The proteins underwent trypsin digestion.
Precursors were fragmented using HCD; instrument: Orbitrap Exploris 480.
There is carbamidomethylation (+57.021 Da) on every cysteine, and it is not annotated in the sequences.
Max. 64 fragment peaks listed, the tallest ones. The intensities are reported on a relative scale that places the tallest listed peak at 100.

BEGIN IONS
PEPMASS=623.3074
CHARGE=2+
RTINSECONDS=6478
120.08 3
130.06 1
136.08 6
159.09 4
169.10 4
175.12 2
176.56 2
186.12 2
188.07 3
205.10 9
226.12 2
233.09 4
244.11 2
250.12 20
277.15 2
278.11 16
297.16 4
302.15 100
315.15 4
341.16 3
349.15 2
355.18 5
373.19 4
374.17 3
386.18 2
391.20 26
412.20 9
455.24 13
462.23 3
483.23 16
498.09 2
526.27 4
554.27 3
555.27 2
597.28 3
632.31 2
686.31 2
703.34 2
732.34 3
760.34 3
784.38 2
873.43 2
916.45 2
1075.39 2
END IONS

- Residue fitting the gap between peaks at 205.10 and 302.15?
  Gap 97.05: proline (P), residue mass 97.05.

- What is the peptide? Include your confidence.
  NYLAPAWGAPW (confidence 99%)

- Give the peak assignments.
  205.10: y1, 302.15: y2, 373.19: y3, 784.38: y7, 278.11: b2, 391.20: b3, 462.23: b4, 873.43: b8, 355.18: y3-H2O, 412.20: y4-H2O, 374.17: b3-NH3, 250.12: a2, 169.10: AP internal, 226.12: GAP internal, 244.11: WG internal, 315.15: AWG internal, 386.18: AWGA internal, 483.23: PAWGA internal, 136.08: immonium Y, 159.09: immonium W

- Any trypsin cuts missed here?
  It has none.

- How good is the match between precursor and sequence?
  Calculation gives m/z 623.3062, hence an error of +1.9 ppm.